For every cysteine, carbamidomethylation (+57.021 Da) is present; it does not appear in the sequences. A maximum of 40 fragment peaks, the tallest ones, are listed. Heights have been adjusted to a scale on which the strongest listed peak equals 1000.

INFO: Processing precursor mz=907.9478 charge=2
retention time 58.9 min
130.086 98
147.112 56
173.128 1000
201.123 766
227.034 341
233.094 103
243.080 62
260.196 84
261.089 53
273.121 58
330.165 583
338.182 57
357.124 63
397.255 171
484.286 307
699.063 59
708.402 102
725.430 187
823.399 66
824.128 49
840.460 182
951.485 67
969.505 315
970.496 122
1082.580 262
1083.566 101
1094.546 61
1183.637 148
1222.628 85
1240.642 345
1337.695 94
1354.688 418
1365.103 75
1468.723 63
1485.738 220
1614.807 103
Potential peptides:
1) SIEMNGTLEDQLSHLK (99%)
PTMs: none
Backbone bonds with an ion: 13 of 15
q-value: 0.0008
Protein: Alpha-actinin-4 (ACTN4, O43707)
Position in protein: 676-691
Neutral mass: 1813.881 Da
Peptide ends: one end was not made by the enzyme
Stretches of unproven order: S1-I2, Q11-L12
Assigned peaks:
147.112,y1
260.196,y2
397.255,y3
484.286,y4
725.430,y6
840.460,y7
969.505,y8
1082.580,y9
1183.637,y10
1240.642,y11
1354.688,y12
1485.738,y13
201.123,b2
330.165,b3
130.086,y1-NH3
708.402,y6-NH3
951.485,y8-H2O
1222.628,y11-H2O
1468.723,y13-NH3
173.128,a2
233.094,EM-CO internal
243.080,EM-H2O internal
261.089,EM internal
273.121,NGT internal
338.182,LSH internal

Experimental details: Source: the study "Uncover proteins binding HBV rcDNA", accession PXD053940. Derived from Homo sapiens. Sample conditions: strain: HepG2-NTCP-K7; material: cell extract; time: 5 min; extract: streptavidin bead pull-down, urea elution. Proteolysis: trypsin. Peptides were fragmented with HCD and the spectra were recorded on Orbitrap Exploris 480.